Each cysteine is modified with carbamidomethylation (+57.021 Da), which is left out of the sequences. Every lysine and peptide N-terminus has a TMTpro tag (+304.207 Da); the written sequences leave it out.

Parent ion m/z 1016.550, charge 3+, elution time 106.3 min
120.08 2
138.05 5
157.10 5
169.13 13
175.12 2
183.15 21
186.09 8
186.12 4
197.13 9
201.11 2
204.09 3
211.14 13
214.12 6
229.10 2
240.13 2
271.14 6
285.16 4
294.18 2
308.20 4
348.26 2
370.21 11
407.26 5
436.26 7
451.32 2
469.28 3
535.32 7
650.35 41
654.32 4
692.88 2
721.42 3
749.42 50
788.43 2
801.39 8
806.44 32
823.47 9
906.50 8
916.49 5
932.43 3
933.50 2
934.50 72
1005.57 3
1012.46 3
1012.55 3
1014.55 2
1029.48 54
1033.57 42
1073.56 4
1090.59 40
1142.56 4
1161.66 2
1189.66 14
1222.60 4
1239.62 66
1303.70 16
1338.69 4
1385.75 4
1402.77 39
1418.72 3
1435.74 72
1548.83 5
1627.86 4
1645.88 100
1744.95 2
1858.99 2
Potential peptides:
  MVDVGQVGVNVPIPVPLPMFSFTGSR (secure, 99%)
Modifications: only the fixed ones
Molecular formula: C133[13C]7H224N32[15N]2O37S2
Calculated monoisotopic mass: 3046.6309 Da
Matched intensity: 96%
Backbone bonds with an ion: 21 of 25
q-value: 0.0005
From protein: Methylmalonate-semialdehyde/malonate-semialdehyde dehydrogenase [acylating], mitochondrial (Aldh6a1, Q02253)
Measured neutral mass: 3046.628 Da
Termini: one end was not made by the enzyme
Order taken from the database: S21-S25
Labelled peaks:
120.08 2 immonium F
138.05 5 n/a
157.10 5 int(VG)
169.13 13 int(VP-28)
175.12 2 y1
183.15 21 int(PI-28)
186.09 8 int(GQ)
186.12 4 int(VN-28)
197.13 9 int(VP)
201.11 2 int(PM-28)
204.09 3 n/a
211.14 13 int(PI)
214.12 6 int(VN)
229.10 2 int(PM)
240.13 2 n/a
271.14 6 int(GVN)
285.16 4 int(VGQ)
294.18 2 int(PVP)
308.20 4 int(PIP)
348.26 2 n/a
370.21 11 int(VGVN)
407.26 5 int(VPIP)
436.26 7 b1
451.32 2 n/a
469.28 3 n/a
535.32 7 b2
650.35 41 b3
654.32 4 y6
692.88 2 n/a
721.42 3 a4
749.42 50 b4
788.43 2 b5-18
801.39 8 y7
806.44 32 b5
823.47 9 n/a
906.50 8 a6
916.49 5 b6-18
932.43 3 y8
933.50 2 n/a
934.50 72 b6
1005.57 3 a7
1012.46 3 y9-17
1012.55 3 n/a
1014.55 2 n/a
1029.48 54 y9
1033.57 42 b7
1073.56 4 b8-17
1090.59 40 b8
1142.56 4 y10
1161.66 2 a9
1189.66 14 b9
1222.60 4 y11-17
1239.62 66 y11
1303.70 16 b10
1338.69 4 y12
1385.75 4 b11-17
1402.77 39 b11
1418.72 3 y13-17
1435.74 72 y13
1548.83 5 y14
1627.86 4 y15-18
1645.88 100 y15
1744.95 2 y16
1858.99 2 y17

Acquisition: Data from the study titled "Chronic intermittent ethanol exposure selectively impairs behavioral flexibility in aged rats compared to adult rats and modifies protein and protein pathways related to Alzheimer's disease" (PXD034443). The sample originates from Rattus norvegicus. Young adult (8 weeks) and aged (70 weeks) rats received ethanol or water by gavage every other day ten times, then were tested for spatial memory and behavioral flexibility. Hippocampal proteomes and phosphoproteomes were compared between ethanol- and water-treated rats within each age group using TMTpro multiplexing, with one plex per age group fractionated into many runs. Sample details: material: hippocampus; time: aged (70 weeks old at start); tmt mix: ethanol gavage and water gavage rats; fraction: 1. Proteolytic enzyme: trypsin. MS used: Q Exactive HF.